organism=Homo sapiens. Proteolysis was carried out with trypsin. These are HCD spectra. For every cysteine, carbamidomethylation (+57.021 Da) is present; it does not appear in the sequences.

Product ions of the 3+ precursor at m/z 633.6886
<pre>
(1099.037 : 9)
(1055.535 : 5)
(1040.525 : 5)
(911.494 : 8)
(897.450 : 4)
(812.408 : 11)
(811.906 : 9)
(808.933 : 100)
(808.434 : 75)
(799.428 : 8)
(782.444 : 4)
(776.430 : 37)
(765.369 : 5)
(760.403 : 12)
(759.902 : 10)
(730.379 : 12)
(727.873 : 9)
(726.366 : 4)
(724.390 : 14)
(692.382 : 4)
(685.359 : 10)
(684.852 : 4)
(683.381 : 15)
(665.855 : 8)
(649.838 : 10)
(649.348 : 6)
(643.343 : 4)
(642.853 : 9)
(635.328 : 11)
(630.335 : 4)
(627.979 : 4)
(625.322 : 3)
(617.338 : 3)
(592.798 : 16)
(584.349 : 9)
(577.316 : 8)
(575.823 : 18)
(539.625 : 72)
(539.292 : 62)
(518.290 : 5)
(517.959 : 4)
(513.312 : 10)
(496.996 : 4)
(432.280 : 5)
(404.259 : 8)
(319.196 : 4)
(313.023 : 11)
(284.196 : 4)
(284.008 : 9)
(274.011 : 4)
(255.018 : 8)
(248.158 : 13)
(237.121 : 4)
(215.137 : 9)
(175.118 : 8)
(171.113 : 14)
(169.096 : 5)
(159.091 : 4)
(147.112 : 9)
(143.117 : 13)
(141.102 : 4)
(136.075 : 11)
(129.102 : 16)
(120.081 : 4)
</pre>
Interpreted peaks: 147.112 [y1], 248.158 [y2], 319.196 [y3], 432.280 [y4], 642.853 [y11²⁺], 724.390 [y12²⁺], 759.902 [y13²⁺], 808.434 [y14²⁺], 539.292 [y14³⁺], 171.113 [b2], 284.196 [b3], 129.102 [y1-H2O], 776.430 [y14-CH4SO²⁺], 799.428 [y14-H2O²⁺], 143.117 [a2], 625.322 [internal PAYHR], 136.075 [imm Y], 539.625 [y14³⁺ 13C], 760.403 [y13²⁺ 13C], 808.933 [y14²⁺ 13C]
Top candidate: GLIPAYHRVIM(+15.99)AELATK
Posterior probability: 0.99
Calculated monoisotopic mass: 1898.0448 Da; Mass error: -0.4 ppm; Share of listed intensity explained: 61%; Bonds covered: 9 of 16; Order not fixed by the main ion series: G1-L2, H7-E13